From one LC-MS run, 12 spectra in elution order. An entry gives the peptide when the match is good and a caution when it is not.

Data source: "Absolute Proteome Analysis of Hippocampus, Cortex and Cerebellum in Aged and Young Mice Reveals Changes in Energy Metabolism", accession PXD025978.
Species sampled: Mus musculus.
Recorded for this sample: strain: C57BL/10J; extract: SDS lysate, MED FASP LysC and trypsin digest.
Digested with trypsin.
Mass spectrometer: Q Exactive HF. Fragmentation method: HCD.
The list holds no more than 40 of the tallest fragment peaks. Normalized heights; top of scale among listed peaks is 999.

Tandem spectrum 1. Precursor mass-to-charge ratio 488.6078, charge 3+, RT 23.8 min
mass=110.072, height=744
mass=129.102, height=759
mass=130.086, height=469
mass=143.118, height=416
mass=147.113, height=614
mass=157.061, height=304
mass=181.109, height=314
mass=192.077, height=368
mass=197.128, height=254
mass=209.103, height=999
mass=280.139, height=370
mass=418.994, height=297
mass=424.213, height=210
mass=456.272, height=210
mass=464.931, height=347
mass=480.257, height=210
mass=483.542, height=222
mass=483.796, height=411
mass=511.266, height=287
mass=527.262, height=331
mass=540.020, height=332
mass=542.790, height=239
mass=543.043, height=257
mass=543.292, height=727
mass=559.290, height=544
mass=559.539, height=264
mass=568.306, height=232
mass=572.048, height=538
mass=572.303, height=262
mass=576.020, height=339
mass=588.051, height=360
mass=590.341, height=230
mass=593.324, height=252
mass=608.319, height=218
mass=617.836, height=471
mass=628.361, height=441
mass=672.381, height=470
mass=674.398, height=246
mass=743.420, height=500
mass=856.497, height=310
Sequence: AHAVTQLANRTPGK
ID confidence: 0.99
Not ruled out: none
PTMs: none
Chemical formula: C62H106N22O19
Protein: T-complex protein 1 subunit beta (Cct2, P80314)
Neutral mass: 1462.802 Da
Assigned peaks: {"110.072": "Imm-H", "129.102": "y_1-H2O", "130.086": "y_1-NH3", "147.113": "y_1", "181.109": "a_2", "209.103": "b_2", "280.139": "b_3", "464.931": "y_13 3+", "480.257": "b_5", "608.319": "b_6", "628.361": "y_12 2+", "672.381": "y_6", "743.420": "y_7", "856.497": "y_8"}

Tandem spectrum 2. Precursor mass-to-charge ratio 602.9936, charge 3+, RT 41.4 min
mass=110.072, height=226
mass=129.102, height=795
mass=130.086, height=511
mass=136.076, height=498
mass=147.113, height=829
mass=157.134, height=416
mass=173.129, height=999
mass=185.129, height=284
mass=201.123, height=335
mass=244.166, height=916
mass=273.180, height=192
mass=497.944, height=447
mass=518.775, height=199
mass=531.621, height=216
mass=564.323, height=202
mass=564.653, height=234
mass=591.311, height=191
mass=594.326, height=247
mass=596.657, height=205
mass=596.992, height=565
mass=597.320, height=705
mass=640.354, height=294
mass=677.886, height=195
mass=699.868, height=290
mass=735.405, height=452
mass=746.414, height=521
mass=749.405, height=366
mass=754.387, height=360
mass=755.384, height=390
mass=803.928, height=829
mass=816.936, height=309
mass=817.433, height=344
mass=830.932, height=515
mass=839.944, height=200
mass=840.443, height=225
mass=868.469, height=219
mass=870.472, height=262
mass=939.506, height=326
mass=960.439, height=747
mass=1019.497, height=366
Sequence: DIRTPNGLAIDHRAEK isolated at M+1
ID confidence: 0.90
Not ruled out: none
PTMs: none
Chemical formula: C76H128N26O25
Protein: Prolow-density lipoprotein receptor-related protein 1 (Lrp1, Q91ZX7)
Neutral mass: 1805.959 Da (M+1 peak)
Assigned peaks: {"110.072": "Imm-H", "129.102": "y_1-H2O", "130.086": "y_1-NH3", "147.113": "y_1", "201.123": "a_2", "564.323": "y_15 3+", "564.653": "y_15 3+ isotope", "596.657": "precursor-H2O 3+", "596.992": "precursor-NH3 3+", "640.354": "y_5", "754.387": "b_7", "755.384": "y_6", "868.469": "y_7", "939.506": "y_8"}

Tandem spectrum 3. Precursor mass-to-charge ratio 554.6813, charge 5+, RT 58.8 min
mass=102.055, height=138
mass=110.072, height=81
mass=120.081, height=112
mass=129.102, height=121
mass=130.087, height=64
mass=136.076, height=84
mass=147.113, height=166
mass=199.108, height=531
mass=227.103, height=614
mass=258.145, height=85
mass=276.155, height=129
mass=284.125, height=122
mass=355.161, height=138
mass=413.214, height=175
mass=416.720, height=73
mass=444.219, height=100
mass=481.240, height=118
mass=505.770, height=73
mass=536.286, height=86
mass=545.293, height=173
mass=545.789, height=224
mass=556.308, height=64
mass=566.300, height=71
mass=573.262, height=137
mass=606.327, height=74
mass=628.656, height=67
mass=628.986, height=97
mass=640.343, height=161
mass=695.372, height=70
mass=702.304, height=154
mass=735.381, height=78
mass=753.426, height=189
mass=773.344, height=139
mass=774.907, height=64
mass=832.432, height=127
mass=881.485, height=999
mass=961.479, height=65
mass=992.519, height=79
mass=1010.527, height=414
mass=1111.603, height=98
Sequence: RSEAEEAITSFN[Deamidated]GHKPPGSSEPITVK
ID confidence: 0.85
Not ruled out: something else (0.15)
PTMs: deamidation on N12
Chemical formula: C119H189N33O43
Protein: ELAV-like protein 1 (Elavl1, P70372)
Neutral mass: 2768.370 Da
Assigned peaks: {"102.055": "Imm-E", "110.072": "Imm-H", "120.081": "Imm-F", "129.102": "y_1-H2O", "130.087": "y_1-NH3", "147.113": "y_1", "444.219": "b_4", "556.308": "y_11 2+", "573.262": "b_5", "628.656": "y_18 3+", "628.986": "y_18 3+ isotope", "702.304": "b_6", "773.344": "b_7", "774.907": "y_15 2+", "1111.603": "y_11"}

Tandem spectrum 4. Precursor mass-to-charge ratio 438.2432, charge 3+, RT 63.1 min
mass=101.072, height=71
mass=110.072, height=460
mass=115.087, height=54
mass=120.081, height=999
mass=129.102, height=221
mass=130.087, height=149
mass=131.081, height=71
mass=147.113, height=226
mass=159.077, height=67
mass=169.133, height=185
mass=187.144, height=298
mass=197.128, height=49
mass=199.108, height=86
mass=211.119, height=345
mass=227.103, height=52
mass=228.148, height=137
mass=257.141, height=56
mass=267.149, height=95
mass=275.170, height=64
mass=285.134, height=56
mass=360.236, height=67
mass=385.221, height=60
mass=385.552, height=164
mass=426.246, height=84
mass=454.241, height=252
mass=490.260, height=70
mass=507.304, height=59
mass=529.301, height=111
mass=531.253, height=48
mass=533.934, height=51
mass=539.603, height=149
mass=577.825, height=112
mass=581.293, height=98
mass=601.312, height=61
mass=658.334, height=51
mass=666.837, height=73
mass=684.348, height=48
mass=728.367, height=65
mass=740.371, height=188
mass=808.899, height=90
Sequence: TGPNLH[Oxidation]GLFGRK
ID confidence: 0.35
Not ruled out: something else (0.65)
Neutral mass: 1311.708 Da
Assigned peaks: {"110.072": "Imm-H", "120.081": "Imm-F", "129.102": "y_1-H2O", "130.087": "y_1-NH3", "131.081": "a_2", "147.113": "y_1", "159.077": "b_2", "360.236": "y_3", "385.552": "y_10 3+", "507.304": "y_4", "529.301": "y_9 2+", "577.825": "y_10 2+"}

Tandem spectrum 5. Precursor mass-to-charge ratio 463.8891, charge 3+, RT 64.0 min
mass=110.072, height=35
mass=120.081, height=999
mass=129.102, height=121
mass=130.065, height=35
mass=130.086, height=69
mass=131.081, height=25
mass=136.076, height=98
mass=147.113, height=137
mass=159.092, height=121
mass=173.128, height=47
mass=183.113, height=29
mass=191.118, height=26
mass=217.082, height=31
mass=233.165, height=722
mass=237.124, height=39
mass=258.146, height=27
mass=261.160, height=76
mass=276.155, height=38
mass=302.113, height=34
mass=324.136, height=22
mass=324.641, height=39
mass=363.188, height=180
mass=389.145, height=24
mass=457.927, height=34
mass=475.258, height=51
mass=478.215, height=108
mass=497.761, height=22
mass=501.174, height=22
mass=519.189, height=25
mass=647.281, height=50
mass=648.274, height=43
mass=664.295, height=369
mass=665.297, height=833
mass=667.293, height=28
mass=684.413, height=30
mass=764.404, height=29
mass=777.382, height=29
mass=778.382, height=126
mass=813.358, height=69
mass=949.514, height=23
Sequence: TMRHSIEEEEK isolated at M+1
ID confidence: 0.15
Not ruled out: GTFASLSELHCD[Dehydrated]K (0.10); something else (0.75)
Neutral mass: 1388.645 Da (M+1 peak)
Assigned peaks, taking the likeliest candidate: {"110.072": "Imm-H", "129.102": "y_1-H2O", "130.086": "y_1-NH3", "147.113": "y_1", "258.146": "y_2-H2O", "276.155": "y_2"}

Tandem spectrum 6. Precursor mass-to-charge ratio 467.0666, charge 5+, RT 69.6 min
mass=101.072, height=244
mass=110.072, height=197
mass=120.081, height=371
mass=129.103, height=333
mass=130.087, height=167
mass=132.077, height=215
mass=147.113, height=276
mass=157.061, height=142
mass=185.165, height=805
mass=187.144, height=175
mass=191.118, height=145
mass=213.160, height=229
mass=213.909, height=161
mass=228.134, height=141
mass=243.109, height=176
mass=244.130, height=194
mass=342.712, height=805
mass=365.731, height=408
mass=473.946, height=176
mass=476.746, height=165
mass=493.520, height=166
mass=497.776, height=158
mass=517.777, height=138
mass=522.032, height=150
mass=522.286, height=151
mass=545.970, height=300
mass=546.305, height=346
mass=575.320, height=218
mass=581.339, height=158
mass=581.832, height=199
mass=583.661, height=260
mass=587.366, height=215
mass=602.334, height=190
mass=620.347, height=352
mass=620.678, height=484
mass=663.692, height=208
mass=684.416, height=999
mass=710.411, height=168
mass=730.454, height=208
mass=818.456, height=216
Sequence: VLNQQLTN[Deamidated]HIRDTLPGLRNK
ID confidence: 0.60
Not ruled out: VLNQQLTNHIRDTLPGLRNK isolated at M+1 (0.15); VLN[Deamidated]QQLTNHIRDTLPGLRNK (0.05); something else (0.20)
Protein: Dynamin-1 (Dnm1, P39053)
Neutral mass: 2330.297 Da
Assigned peaks, taking the likeliest candidate: {"101.072": "Imm-Q", "110.072": "Imm-H", "129.103": "y_1-H2O", "130.087": "y_1-NH3", "147.113": "y_1", "185.165": "a_2", "213.160": "b_2", "228.134": "internal LN", "243.109": "internal NQ", "244.130": "y_2-NH3", "342.712": "y_6 2+", "473.946": "y_12 3+", "545.970": "y_14 3+", "546.305": "y_14 3+ isotope", "583.661": "y_15 3+", "587.366": "y_5", "684.416": "y_6", "710.411": "y_12 2+", "818.456": "y_14 2+"}

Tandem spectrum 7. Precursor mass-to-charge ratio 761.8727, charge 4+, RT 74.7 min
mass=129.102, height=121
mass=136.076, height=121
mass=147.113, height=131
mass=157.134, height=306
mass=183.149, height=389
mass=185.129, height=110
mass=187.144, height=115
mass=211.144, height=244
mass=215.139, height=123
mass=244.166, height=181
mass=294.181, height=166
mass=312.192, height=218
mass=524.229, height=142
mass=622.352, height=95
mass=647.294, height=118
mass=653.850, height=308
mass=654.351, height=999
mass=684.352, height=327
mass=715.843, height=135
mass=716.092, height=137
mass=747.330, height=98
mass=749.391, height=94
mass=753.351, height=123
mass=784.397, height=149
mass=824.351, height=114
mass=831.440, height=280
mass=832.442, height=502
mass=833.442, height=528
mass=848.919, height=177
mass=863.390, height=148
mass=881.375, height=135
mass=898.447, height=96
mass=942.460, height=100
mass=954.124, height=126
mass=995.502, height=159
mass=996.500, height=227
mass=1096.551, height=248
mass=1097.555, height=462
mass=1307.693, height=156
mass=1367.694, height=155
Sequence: ALPN[Deamidated]GRDAPDGPSVEAEPEYTFEGLRQK
ID confidence: 0.40
Not ruled out: something else (0.60)
Neutral mass: 3043.462 Da
Assigned peaks: {"129.102": "y_1-H2O", "136.076": "Imm-Y", "147.113": "y_1", "157.134": "a_2", "185.129": "b_2", "684.352": "y_11 2+", "715.843": "y_26 4+", "716.092": "y_26 4+ isotope", "784.397": "y_13 2+", "848.919": "y_14 2+", "898.447": "y_15 2+", "954.124": "y_26 3+", "1367.694": "y_11"}

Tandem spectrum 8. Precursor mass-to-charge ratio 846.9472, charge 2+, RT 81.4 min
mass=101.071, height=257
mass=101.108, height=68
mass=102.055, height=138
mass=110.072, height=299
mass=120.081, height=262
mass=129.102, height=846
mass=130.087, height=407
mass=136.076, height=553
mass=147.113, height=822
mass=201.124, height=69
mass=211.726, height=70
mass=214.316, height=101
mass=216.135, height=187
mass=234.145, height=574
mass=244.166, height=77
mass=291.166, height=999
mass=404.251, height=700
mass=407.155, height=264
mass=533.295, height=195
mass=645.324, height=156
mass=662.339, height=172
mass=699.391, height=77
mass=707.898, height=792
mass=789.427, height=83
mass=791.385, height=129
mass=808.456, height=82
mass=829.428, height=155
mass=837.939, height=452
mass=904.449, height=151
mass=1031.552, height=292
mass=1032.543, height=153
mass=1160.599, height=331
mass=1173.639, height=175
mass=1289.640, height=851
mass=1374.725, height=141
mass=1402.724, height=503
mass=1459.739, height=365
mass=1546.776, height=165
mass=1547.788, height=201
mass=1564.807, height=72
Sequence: YN[Deamidated]QILRIEEELGSK
ID confidence: 0.99
Not ruled out: none
PTMs: deamidation on N2
Chemical formula: C74H121N19O26
Protein: Alpha-enolase (Eno1, P17182)
Neutral mass: 1691.880 Da
Assigned peaks: {"101.071": "Imm-Q", "101.108": "Imm-K", "102.055": "Imm-E", "129.102": "y_1-H2O", "130.087": "y_1-NH3", "136.076": "Imm-Y", "147.113": "y_1", "216.135": "y_2-H2O", "234.145": "y_2", "291.166": "y_3", "404.251": "y_4", "407.155": "b_3", "533.295": "y_5", "645.324": "b_10 2+", "662.339": "y_6", "699.391": "y_12-NH3 2+", "707.898": "y_12 2+", "789.427": "b_6", "791.385": "y_7", "837.939": "precursor-H2O 2+", "1031.552": "b_8", "1160.599": "b_9", "1173.639": "y_10", "1289.640": "b_10", "1374.725": "a_11", "1402.724": "b_11", "1459.739": "b_12", "1546.776": "b_13", "1547.788": "b_13 isotope"}

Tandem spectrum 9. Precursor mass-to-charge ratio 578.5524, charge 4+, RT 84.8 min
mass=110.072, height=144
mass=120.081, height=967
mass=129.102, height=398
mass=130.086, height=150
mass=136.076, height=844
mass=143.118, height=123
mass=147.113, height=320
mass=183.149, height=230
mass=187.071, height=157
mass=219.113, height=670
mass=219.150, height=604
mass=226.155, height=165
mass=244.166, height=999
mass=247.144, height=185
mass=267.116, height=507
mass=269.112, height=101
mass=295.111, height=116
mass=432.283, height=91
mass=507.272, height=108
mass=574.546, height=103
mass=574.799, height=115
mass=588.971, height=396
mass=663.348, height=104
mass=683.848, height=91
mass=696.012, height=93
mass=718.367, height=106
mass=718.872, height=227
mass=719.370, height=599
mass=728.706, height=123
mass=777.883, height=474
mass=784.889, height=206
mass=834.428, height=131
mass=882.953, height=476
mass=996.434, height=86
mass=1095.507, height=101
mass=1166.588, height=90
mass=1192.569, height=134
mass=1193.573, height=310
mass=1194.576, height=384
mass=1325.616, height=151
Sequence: FVEGLPINDFSREKMDLTAK isolated at M+1
ID confidence: 0.90
Not ruled out: none
PTMs: none
Chemical formula: C103H164N26O32S
Protein: Malate dehydrogenase, cytoplasmic (Mdh1, P14152)
Neutral mass: 2310.180 Da (M+1 peak)
Assigned peaks: {"120.081": "Imm-F", "129.102": "y_1-H2O", "130.086": "y_1-NH3", "147.113": "y_1", "219.150": "a_2", "247.144": "b_2", "432.283": "y_4", "588.971": "y_15 3+", "663.348": "y_11 2+", "777.883": "y_13 2+", "834.428": "y_14 2+", "882.953": "y_15 2+"}

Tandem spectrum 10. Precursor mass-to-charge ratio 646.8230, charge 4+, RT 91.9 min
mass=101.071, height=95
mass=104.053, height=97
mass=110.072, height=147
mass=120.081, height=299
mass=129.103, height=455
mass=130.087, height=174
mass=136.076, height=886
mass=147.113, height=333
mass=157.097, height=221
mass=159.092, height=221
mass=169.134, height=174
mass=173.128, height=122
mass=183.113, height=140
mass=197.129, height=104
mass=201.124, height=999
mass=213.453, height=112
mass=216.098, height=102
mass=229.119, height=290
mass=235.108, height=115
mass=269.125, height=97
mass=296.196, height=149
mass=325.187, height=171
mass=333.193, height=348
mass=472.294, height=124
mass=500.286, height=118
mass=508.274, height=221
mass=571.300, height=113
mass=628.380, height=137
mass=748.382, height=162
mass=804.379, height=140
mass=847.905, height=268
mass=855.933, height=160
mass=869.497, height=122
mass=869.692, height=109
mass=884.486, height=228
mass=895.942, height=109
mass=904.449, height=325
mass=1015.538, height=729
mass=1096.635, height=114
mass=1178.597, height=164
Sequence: DLYANTVLSGGT[Dehydrated]TMYPGIADRMQK
ID confidence: 0.10
Not ruled out: DLYANTVLSGGT[Dehydrated]TMYPGLADRMQK (0.10); DLYANTVLSGGTT[Dehydrated]MYPGIADRMQK (0.10); something else (0.70)
Neutral mass: 2583.263 Da
Assigned peaks, taking the likeliest candidate: {"101.071": "Imm-Q", "104.053": "Imm-M", "129.103": "y_1-H2O", "130.087": "y_1-NH3", "136.076": "Imm-Y", "147.113": "y_1", "201.124": "a_2", "216.098": "internal NT", "229.119": "b_2", "235.108": "internal YA", "508.274": "y_9 2+", "748.382": "y_6", "804.379": "y_15 2+", "847.905": "y_16 2+", "895.942": "y_17-NH3 2+", "904.449": "y_17 2+", "1015.538": "y_9", "1178.597": "y_10"}

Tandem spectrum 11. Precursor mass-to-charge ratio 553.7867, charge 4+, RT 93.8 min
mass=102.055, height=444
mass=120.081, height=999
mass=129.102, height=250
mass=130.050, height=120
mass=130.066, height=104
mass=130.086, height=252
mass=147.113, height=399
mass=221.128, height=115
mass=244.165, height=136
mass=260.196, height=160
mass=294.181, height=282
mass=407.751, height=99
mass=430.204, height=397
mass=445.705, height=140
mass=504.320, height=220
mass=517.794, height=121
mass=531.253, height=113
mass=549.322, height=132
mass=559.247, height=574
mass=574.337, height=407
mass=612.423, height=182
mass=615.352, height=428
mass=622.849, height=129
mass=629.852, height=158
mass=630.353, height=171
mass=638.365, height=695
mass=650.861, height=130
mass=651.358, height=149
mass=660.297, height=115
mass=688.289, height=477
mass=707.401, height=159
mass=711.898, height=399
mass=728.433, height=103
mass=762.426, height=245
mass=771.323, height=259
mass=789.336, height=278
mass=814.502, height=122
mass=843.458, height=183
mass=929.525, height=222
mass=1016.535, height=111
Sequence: DRSAEETFQLSRWTPFIK isolated at M+1
ID confidence: 0.99
Not ruled out: none
PTMs: none
Chemical formula: C100H151N27O30
Protein: Syntaxin-binding protein 3 (Stxbp3, Q60770)
Neutral mass: 2211.118 Da (M+1 peak)
Assigned peaks: {"102.055": "Imm-E", "120.081": "Imm-F", "129.102": "y_1-H2O", "130.086": "y_1-NH3", "147.113": "y_1", "260.196": "y_2", "294.181": "y_5-H2O 2+", "430.204": "b_4", "504.320": "y_4", "517.794": "y_8 2+", "531.253": "a_5", "559.247": "b_5", "574.337": "y_9 2+", "629.852": "y_10-NH3 2+", "630.353": "y_10-NH3 2+ isotope", "638.365": "y_10 2+", "660.297": "a_6", "688.289": "b_6", "711.898": "y_11 2+", "762.426": "y_12 2+", "771.323": "b_7-H2O", "789.336": "b_7", "929.525": "y_7-H2O"}

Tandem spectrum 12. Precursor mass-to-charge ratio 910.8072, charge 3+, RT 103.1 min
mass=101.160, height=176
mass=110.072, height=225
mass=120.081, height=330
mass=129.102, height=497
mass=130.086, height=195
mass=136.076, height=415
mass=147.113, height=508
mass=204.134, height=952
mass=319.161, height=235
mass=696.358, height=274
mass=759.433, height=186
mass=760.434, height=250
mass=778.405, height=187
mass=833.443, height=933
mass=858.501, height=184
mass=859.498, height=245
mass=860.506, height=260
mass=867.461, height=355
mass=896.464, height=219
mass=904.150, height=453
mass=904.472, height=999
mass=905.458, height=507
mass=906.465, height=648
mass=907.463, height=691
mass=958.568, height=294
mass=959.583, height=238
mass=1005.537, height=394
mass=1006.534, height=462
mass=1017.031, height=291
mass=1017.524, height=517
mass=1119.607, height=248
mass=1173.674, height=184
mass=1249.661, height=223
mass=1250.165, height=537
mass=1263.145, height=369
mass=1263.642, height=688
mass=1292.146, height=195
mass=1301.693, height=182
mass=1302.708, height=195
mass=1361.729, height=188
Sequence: ETPQSLAFTRGEVFRVVDTLYDGK isolated at M+2
ID confidence: 0.60
Not ruled out: something else (0.40)
Neutral mass: 2729.400 Da (M+2 peak)
Assigned peaks: {"120.081": "Imm-F", "129.102": "y_1-H2O", "130.086": "y_1-NH3", "136.076": "Imm-Y", "147.113": "y_1", "204.134": "y_2", "319.161": "y_3", "696.358": "y_6", "833.443": "y_22 3+", "904.472": "precursor-NH3 3+", "1017.031": "b_18 2+", "1017.524": "b_18 2+ isotope", "1249.661": "y_22 2+", "1250.165": "y_22 2+ isotope", "1263.145": "b_22 2+", "1263.642": "b_22 2+ isotope"}